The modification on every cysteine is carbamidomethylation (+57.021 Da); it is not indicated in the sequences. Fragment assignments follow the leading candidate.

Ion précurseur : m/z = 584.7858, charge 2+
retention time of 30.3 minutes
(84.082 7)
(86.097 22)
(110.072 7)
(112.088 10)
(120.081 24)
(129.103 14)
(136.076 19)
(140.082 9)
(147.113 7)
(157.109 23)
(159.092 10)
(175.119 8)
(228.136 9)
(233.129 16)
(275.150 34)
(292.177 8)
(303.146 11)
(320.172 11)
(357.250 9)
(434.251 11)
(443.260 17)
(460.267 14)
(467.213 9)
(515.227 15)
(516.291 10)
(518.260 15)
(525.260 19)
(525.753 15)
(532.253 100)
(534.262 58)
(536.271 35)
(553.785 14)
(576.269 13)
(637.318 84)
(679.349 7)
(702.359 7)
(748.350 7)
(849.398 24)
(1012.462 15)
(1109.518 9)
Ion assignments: {"467.21": "y4", "637.32": "y6", "849.40": "y8", "1012.46": "y9", "320.17": "b2", "532.25": "b4", "702.36": "b6", "525.26": "b9 2+", "303.15": "b2-NH3", "515.23": "b4-NH3", "292.18": "a2", "576.27": "p-NH3 2+", "86.10": "L/I immonium", "112.09": "R-NH3 immonium", "136.08": "Y immonium"}
Rank 1: RYPDAVPIDT and a sodium ion in place of a proton (+21.982 Da), position not fixed by the fragments
P(correct): 0.90
Observed mass: 1167.557 Da

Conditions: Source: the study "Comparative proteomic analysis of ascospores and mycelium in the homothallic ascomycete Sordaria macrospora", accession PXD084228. The sample comes from Sordaria macrospora. The sample: genotype: wild type; medium: SWG medium. The proteins were cleaved with trypsin. Note that the data were acquired on Q Exactive HF with HCD fragmentation.